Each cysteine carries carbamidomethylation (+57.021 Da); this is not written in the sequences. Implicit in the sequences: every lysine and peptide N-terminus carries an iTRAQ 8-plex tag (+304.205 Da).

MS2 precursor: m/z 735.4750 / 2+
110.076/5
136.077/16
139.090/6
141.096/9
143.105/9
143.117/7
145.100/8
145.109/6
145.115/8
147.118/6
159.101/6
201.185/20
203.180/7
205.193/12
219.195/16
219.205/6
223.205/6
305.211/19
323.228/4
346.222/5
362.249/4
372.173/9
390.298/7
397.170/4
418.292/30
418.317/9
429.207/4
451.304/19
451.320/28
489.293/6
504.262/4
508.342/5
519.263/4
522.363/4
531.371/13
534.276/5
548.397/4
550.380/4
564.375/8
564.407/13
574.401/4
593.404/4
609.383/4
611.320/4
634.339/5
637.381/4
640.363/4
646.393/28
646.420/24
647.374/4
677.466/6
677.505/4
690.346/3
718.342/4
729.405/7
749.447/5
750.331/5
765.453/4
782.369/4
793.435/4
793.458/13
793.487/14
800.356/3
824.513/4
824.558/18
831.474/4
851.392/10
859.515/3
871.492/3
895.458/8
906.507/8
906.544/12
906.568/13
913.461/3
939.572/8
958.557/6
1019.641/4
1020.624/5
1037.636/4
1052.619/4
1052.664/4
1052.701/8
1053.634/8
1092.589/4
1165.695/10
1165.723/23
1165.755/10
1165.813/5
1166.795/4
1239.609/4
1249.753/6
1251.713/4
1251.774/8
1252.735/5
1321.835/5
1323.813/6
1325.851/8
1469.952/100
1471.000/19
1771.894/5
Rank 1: LLDFILK
Confidence: tentative, 45%
Competing matches: LLDFLIK - tentative, 45%
The I/L forms fit the peaks equally well.
Observed mass: 1468.935 Da
Assigned peaks under the best match:
| m/z | ion |
|---|---|
| 390.30 | a_1 |
| 418.29 | b_1 |
| 451.32 | y_1 |
| 531.37 | b_2 |
| 564.41 | y_2 |
| 646.42 | b_3 |
| 793.49 | b_4 |
| 824.56 | y_4 |
| 906.57 | b_5 |
| 939.57 | y_5 |
| 1019.64 | b_6 |
| 1052.66 | y_6 |

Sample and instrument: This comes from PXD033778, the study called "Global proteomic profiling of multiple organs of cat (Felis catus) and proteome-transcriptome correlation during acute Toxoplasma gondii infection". The sample analysed here came from Felis catus. Conditions of this sample: time: 7 days post-infection. Proteins were cut into peptides with trypsin. The instrument used was TripleTOF 5600.